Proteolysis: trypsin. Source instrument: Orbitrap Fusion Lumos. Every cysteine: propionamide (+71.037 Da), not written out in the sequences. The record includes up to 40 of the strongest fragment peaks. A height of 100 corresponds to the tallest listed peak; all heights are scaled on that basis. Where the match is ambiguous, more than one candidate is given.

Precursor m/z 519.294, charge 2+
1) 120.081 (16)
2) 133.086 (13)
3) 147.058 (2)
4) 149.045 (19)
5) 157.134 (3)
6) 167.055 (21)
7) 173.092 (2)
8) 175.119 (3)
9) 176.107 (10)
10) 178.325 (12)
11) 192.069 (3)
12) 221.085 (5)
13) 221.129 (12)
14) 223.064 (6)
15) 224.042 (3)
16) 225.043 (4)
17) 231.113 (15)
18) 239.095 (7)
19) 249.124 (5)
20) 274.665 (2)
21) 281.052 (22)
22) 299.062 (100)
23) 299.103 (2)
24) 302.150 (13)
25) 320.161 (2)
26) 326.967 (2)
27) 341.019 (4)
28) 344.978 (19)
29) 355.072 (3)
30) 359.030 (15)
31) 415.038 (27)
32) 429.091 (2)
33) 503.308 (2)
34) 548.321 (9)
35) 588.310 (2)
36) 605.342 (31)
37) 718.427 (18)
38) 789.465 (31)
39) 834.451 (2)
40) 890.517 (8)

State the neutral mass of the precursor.
1036.573 Da; that is (m/z − 1.00728) times 2.

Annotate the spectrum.
175.119 -> y(1) | 548.321 -> y(4) | 274.665 -> y(4)^2+ | 605.342 -> y(5) | 718.427 -> y(6) | 789.465 -> y(7) | 890.517 -> y(8) | 249.124 -> b(2) | 320.161 -> b(3) | 588.310 -> y(5)-NH3 | 231.113 -> b(2)-H2O | 302.150 -> b(3)-H2O | 221.129 -> a(2) | 120.081 -> F immonium

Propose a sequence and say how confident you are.
  FTALGPYIR (99%)

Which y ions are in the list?
y1, y4, y5, y6, y7 and y8.